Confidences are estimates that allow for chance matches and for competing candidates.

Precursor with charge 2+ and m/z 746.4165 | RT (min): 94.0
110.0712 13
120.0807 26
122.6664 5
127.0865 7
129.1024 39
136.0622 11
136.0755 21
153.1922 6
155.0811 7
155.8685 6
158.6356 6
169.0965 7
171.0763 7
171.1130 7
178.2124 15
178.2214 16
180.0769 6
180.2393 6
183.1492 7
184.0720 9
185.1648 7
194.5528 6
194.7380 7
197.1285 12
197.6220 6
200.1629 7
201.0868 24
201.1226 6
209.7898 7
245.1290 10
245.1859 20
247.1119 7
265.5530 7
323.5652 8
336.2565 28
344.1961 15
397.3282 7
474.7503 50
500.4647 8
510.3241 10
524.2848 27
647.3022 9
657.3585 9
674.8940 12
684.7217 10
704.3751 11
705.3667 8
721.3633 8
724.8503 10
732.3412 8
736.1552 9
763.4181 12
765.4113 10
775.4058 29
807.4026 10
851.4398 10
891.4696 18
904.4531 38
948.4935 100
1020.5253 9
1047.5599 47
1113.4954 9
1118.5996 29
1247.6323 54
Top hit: FPVPPPGAQGVAELL [high, 99%]
Chemical formula: C71H110N16O19; Theoretical neutral mass: 1490.8133 Da; Mass error: +3.4 ppm; Backbone bonds with an ion: 8 of 14; Protein's organism: Homo sapiens; Neutral mass: 1490.818 Da; Residues the ladder does not order: F1-P2, P4-A8
Identified fragments: 120.0807: F immonium; 245.1290: b2; 245.1859: y2; 344.1961: b3; 763.4181: b8; 891.4696: b9; 948.4935: b10; 1047.5599: b11; 1118.5996: b12; 1247.6323: b13

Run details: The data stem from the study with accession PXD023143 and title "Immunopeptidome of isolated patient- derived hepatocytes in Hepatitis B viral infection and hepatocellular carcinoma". Species of origin: Homo sapiens. Sample conditions: extract: HLA-I bound peptides (immunoprecipitation). There was no protease digestion in this experiment. Recorded with HCD fragmentation (instrument: Orbitrap Fusion Lumos).